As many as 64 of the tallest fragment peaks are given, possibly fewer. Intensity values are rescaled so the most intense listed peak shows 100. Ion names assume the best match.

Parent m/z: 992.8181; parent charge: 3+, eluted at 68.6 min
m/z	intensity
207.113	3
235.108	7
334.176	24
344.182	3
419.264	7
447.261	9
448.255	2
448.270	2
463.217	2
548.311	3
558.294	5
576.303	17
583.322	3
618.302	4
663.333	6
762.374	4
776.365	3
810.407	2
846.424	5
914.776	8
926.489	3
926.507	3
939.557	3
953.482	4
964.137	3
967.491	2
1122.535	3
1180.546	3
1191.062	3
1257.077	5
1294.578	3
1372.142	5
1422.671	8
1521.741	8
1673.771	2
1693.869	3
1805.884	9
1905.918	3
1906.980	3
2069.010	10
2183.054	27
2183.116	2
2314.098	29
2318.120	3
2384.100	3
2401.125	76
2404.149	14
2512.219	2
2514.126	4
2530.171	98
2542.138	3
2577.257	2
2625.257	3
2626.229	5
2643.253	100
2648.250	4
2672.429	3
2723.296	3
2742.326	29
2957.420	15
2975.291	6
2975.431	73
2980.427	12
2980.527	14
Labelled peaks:
846.42: y7
1122.54: y9 +EF
1294.58: y11 +GD
1422.67: y12 +K
1521.74: y13 +V
953.48: y17^2
2069.01: y18 +Y
2183.05: y19 +N
2314.10: y20 +M
2401.13: y21 +S
2530.17: y22 +E
2643.25: y23 +I
2742.33: y24 +V
914.78: y24^3
235.11: b2 +SF
334.18: b3 +V
447.26: b4 +I
576.30: b5 +E
663.33: b6 +S
2384.10: y21-17
1257.08: y22-17^2
2625.26: y23-18
2626.23: y23-17
558.29: b5-18
776.37: b7-18
207.11: a2
419.26: a4
548.31: a5
Plausible peptides:
- SFVIESMNYVDAVVKGDEFLDEDLNK (99%)
PTMs: none; Formula: C132H202N30O46S; Bonds covered: 13 of 25; Protein match: starch synthase (D1631_15570, A0A3M7LAJ4); Residues: 209-234; Taxon: Chryseobacterium nematophagum; Precursor neutral mass: 2975.432 Da

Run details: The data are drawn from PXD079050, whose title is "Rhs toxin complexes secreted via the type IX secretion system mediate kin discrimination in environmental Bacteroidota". The origin of the sample is Chryseobacterium nematophagum. Conditions of this sample: material: culture supernatant (secreted proteins); time: overnight culture; extract: TCA precipitation. The peptides result from digestion with trypsin. Instrument: timsTOF HT.